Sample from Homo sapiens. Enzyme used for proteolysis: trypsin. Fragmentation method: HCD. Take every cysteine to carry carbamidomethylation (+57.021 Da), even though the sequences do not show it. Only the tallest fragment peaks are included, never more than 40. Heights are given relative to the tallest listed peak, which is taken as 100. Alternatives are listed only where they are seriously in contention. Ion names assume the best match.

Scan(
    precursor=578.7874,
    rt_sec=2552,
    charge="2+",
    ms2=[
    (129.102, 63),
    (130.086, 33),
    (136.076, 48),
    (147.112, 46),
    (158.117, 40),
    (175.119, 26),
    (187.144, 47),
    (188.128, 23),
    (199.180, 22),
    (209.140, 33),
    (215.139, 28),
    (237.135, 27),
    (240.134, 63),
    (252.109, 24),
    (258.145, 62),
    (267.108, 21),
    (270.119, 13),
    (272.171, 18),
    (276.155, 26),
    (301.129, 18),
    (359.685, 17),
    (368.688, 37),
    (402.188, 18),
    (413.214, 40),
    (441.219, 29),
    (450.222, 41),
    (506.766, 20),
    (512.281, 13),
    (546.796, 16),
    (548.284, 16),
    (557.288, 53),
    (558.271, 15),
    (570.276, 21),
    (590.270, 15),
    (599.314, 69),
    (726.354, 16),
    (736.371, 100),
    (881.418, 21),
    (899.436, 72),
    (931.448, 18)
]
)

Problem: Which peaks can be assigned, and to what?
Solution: 147.11 y1, 276.16 y2, 413.21 y3, 512.28 y4, 599.31 y5, 736.37 y6, 368.69 y6^2, 899.44 y7, 450.22 y7^2, 506.77 y8^2, 258.15 b2, 558.27 b4, 881.42 b7, 441.22 b7^2, 129.10 y1-H2O, 130.09 y1-NH3, 359.69 y6-H2O^2, 240.13 b2-H2O, 726.35 b6-H2O, 570.28 parent-NH3^2, 209.14 internal VH-CO, 237.14 internal VH, 267.11 internal HE, 301.13 internal YH, 136.08 immonium Y

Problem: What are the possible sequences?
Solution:
1) [Carbamyl]-TLYHSVHEK - very strong

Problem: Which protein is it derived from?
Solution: Persulfide dioxygenase ETHE1, mitochondrial (ETHE1, O95571), residues 173 to 181.

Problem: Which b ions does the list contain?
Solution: b2, b4 and b7.